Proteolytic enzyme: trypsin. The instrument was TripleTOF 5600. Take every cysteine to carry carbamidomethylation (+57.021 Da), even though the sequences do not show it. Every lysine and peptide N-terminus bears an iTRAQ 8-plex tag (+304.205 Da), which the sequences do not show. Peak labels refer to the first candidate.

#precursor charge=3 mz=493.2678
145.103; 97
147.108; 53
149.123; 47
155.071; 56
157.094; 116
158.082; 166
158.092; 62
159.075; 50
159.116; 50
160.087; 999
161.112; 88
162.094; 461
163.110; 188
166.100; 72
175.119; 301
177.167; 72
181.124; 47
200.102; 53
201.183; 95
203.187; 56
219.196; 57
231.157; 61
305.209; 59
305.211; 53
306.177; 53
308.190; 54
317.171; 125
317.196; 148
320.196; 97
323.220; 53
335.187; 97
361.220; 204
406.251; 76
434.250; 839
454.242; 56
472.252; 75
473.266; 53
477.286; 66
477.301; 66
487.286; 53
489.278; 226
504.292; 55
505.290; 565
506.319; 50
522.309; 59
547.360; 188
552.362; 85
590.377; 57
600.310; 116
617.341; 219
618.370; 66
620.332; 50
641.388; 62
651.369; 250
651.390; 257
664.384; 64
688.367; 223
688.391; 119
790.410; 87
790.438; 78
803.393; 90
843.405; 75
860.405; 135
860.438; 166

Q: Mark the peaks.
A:
175.119,y1+ +R
361.220,y3+ +SV
489.278,y4+ +Q
617.341,y5+ +Q
688.367,y6+ +A
803.393,y7+ +D
860.438,y8+ +G
434.250,b1+ +E
505.290,b2+ +A
618.370,b3+ +L
790.438,b5+ +GD
158.092,y1-NH3+
472.252,y4-NH3+
600.310,y5-NH3+
843.405,y8-NH3+
487.286,b2-H2O+
477.301,a2+
590.377,a3+
305.211,intact tag

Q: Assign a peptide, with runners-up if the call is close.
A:
- EALGDAQQSVR, probability 99%

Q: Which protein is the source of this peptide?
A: DnaJ homolog subfamily C member 7 (Dnajc7, Q9QYI3), residues 80 to 90.

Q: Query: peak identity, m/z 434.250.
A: At m/z 434.250: b1+, corresponding to the first residue (E), charge 1+.